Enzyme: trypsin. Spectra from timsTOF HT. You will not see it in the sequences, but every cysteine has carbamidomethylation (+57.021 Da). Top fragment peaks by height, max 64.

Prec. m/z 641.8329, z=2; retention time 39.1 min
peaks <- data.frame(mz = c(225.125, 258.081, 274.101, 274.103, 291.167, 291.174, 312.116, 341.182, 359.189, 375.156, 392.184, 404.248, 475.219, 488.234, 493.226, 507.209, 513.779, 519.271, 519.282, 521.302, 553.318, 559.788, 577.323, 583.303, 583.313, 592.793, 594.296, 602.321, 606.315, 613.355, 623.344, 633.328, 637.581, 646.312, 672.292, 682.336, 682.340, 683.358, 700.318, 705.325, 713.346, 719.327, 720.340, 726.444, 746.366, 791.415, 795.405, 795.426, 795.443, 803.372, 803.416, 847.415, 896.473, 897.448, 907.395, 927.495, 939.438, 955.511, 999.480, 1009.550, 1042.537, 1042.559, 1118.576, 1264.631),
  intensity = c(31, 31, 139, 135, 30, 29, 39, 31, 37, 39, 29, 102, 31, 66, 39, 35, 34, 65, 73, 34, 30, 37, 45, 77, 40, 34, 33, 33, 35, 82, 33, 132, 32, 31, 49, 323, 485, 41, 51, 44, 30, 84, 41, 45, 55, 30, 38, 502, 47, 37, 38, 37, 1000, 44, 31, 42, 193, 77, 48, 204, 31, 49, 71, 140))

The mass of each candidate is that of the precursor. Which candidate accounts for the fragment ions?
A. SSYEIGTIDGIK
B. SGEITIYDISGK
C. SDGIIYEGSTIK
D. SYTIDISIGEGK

It is B, SGEITIYDISGK.

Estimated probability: 99%
Peak assignments: {"b3": 274.103, "y3": 291.167, "int. IYD": 392.184, "y4": 404.248, "b5": 488.234, "int. TIYD": 493.226, "y5": 519.282, "b6-18": 583.313, "y6": 682.340, "b7-18": 746.366, "y7": 795.426, "y8": 896.473, "y9": 1009.550}